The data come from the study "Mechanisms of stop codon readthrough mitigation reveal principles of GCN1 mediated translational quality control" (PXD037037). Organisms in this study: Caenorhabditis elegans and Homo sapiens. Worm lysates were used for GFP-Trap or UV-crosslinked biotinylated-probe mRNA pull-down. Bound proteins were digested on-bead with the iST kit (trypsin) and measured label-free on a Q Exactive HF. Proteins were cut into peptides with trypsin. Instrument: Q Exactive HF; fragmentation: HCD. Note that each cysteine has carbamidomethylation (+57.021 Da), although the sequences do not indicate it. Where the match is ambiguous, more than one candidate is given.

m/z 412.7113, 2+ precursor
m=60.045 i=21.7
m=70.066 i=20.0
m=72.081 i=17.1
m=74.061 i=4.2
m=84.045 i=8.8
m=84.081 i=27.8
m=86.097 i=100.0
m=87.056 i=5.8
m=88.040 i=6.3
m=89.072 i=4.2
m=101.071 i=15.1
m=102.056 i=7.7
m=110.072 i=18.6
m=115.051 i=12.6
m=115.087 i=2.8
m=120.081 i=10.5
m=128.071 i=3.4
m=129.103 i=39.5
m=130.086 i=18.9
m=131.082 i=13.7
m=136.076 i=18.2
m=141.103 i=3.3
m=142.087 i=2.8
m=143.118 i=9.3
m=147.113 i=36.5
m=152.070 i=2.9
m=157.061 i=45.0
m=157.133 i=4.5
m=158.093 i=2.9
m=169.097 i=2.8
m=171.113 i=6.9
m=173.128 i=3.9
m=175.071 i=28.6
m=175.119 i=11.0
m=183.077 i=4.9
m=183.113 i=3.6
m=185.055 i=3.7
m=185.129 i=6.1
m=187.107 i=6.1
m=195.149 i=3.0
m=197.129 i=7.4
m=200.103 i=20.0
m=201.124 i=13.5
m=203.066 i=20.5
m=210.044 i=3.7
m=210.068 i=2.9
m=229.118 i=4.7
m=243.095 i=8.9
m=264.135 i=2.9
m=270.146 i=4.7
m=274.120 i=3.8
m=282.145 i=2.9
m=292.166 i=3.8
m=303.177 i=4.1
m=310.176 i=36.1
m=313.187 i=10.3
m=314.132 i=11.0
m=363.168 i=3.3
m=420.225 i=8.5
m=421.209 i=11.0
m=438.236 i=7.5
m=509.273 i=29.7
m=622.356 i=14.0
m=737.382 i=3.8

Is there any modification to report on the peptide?
No modifications to list.

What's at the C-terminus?
K (lysine).

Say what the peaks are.
m/z 86.097: immonium L/I
m/z 129.103: y(1)-H2O
m/z 147.113: y(1)
m/z 310.176: y(2)
m/z 509.273: y(4)
m/z 175.071: a(2)
m/z 84.081: immonium K-NH3
m/z 60.045: a(1)
m/z 203.066: b(2)
m/z 200.103: int AQ
m/z 130.086: y(1)-NH3
m/z 136.076: immonium Y
m/z 101.071: immonium Q
m/z 622.356: y(5)
m/z 201.124: int DI-CO
m/z 421.209: y(3)-NH3
m/z 313.187: int IAQ
m/z 84.045: immonium Q-NH3
m/z 420.225: y(3)-H2O
m/z 438.236: y(3)
m/z 88.040: immonium D
m/z 185.129: int IA
m/z 229.118: int DI
m/z 157.133: int IA-CO
m/z 737.382: y(6)
m/z 292.166: y(2)-H2O
m/z 185.055: b(2)-H2O
m/z 363.168: int AQY

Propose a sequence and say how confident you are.
SDIAQYK 0.99

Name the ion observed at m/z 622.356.
The ion at m/z 622.356 is y(5), corresponding to the last 5 residues (IAQYK), charge 1+.

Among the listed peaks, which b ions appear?
b2.

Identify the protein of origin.
Succinate dehydrogenase [ubiquinone] flavoprotein subunit, mitochondrial (sdha-1, Q09508, Caenorhabditis elegans), residues 31 to 37.

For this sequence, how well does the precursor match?
Using the theoretical m/z of 412.7111, one obtains an error of +0.6 ppm.